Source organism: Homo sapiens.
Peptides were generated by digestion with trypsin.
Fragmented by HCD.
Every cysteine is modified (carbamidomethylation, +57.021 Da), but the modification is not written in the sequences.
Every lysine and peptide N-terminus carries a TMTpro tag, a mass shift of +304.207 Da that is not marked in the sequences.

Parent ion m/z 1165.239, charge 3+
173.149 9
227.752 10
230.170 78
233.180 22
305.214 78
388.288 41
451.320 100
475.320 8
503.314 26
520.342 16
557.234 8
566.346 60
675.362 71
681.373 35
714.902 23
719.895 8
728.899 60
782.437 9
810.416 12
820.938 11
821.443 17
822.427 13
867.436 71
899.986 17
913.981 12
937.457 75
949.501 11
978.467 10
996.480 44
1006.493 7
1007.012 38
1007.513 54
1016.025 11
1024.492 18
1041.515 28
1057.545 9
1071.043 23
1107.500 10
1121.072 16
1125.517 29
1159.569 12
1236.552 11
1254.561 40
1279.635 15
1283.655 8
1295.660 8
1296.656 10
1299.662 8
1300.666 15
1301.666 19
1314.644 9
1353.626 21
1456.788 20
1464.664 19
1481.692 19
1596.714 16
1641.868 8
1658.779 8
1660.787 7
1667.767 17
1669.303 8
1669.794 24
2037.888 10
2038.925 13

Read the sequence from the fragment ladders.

The precursor at m/z 1165.239 with charge 3+ has a neutral mass of 3492.695 Da.

y ladder from the C-terminus, baseline water + proton = 19.018:
y1 451.320: +432.302 = K(+304.21)
y2 566.346: +115.026 = D
y3 681.373: +115.027 = D
y4 810.416: +129.043 = E
y5 867.436: +57.020 = G
y6 996.480: +129.044 = E
y7 1125.517: +129.037 = E
y8 1254.561: +129.044 = E
y9 1353.626: +99.065 = V
y10 1481.692: +128.066 = Q
y11 1596.714: +115.022 = D
y12 1667.767: +71.053 = A
Going from the last y ion to the whole peptide (MH+): 1825.94 = residues left unassigned

b ladder, starting at 1.007 for a proton, read from the N-terminus:
b2 503.314: +502.307 = maybe P + T, after taking off the terminal +304.21; order not shown
b4 675.362: +172.048 = maybe D + G; order not shown
b5 822.427: +147.065 = F
b6 937.457: +115.030 = D
b7 1024.492: +87.035 = S
b8 1456.788: +432.296 = K(+304.21)

From b 1456.788, y 1667.767 and the neutral mass: 370.15 = residues left unassigned

So far the sequence reads <502.307><172.048>FDSK<370.15>ADQVEEEGEDDK, with masses in place of the unread parts.

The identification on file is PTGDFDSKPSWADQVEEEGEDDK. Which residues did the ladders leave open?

[TMTpro]-PT accounts for the 502.307 gap (calc. 502.308).
GD accounts for the 172.048 gap (calc. 172.048).
PSW accounts for the 370.15 gap (calc. 370.164).
The whole peptide comes to 3492.699 Da, against 3492.695 measured.

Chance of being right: 0.99
Peaks accounted for: 305.214 [intact tag], 451.320 [y1], 475.320 [a2], 503.314 [b2], 520.342 [internal SK], 557.234 [internal PSWAD], 566.346 [y2], 675.362 [b4], 681.373 [y3], 719.895 [b8-H2O(2+)], 728.899 [b8(2+)], 782.437 [internal FDSK], 810.416 [y4], 820.938 [b10(2+)], 821.443 [b10(2+) M+1], 822.427 [b5], 867.436 [y5], 913.981 [b11(2+)], 937.457 [b6], 949.501 [b12(2+)], 978.467 [y6-H2O], 996.480 [y6], 1007.012 [b13(2+)], 1007.513 [b13(2+) M+1], 1024.492 [b7], 1071.043 [b14(2+)], 1107.500 [y7-H2O], 1125.517 [y7], 1159.569 [precursor-NH3(3+)], 1236.552 [y8-H2O], 1254.561 [y8], 1353.626 [y9], 1456.788 [b8], 1481.692 [y10], 1596.714 [y11], 1667.767 [y12]